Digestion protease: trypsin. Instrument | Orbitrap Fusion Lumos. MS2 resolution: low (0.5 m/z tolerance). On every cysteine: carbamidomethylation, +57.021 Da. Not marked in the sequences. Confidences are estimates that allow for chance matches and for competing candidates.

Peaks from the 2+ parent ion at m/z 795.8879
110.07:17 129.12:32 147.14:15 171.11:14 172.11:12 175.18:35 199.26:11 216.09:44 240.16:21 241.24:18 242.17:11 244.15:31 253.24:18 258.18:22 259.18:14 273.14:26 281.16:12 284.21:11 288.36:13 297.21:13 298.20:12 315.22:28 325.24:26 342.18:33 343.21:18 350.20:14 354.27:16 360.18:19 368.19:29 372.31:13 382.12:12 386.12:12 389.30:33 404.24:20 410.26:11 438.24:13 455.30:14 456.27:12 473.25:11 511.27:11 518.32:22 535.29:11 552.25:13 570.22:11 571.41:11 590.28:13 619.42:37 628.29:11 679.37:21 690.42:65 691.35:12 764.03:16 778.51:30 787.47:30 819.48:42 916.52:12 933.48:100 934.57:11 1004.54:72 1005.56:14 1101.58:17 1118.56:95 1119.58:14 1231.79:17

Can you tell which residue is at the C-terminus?
Arginine [R].

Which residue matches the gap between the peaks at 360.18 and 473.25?
With a residue mass of 113.08, leucine or isoleucine (L/I) matches the gap of 113.07.

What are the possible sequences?
1. TNGSLNANEATETLR (prob. 99%)

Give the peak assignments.
  175.18 y1
  216.09 b2
  273.14 b3
  288.36 y2
  342.18 b4-H2O
  360.18 b4
  389.30 y3
  410.26 y7²⁺
  455.30 b5-H2O
  473.25 b5
  518.32 y4
  570.22 b6-NH3
  619.42 y5
  690.42 y6
  691.35 y6 isotope
  819.48 y7
  933.48 y8
  934.57 y8 isotope
  1004.54 y9
  1005.56 y9 isotope
  1101.58 y10-NH3
  1118.56 y10
  1119.58 y10 isotope
  1231.79 y11

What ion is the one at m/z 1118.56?
The peak at m/z 1118.56 is y10: the last 10 residues (NANEATETLR), charge 1+.

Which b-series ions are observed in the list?
b2, b3, b4 and b5.

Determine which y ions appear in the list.
y1, y2, y3, y4, y5, y6, y7, y8, y9, y10 and y11.